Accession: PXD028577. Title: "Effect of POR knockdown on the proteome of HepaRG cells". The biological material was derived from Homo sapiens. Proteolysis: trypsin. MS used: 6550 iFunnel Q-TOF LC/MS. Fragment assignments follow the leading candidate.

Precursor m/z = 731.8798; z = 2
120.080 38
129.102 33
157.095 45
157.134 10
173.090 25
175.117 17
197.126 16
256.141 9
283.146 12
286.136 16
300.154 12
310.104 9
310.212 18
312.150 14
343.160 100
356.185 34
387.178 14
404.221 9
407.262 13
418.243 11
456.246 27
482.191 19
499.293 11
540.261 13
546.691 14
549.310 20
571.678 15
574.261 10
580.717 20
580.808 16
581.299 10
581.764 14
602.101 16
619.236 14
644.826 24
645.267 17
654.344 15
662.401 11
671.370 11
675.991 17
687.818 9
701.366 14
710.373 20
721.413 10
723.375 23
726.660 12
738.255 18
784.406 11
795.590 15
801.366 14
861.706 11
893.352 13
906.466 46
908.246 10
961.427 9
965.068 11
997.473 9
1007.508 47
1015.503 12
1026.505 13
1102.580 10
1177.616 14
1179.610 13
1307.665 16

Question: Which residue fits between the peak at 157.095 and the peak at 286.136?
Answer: Observed 129.041, residue mass 129.043, matched to glutamate (E).

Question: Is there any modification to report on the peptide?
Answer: Yes. The peptide carries the following: carbamylation on the N-terminus.

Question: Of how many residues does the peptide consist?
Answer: Its length is 12 residues.

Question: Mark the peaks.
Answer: 175.117 [y1] | 549.310 [y4] | 662.401 [y5] | 906.466 [y7] | 1007.508 [y8] | 1177.616 [y10] | 157.095 [b1] | 286.136 [b2] | 343.160 [b3] | 456.246 [b4] | 801.366 [b7] | 418.243 [y3-NH3] | 1102.580 [y9-H2O] | 580.808 [y10-NH3++] | 644.826 [y11-H2O++] | 129.102 [a1] | 723.375 [p-NH3++] | 300.154 [int. EGL] | 120.080 [Imm-F]

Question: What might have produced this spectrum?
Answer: (carb)-LEGLTDEINFLR [90%]

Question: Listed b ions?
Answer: b1, b2, b3, b4 and b7.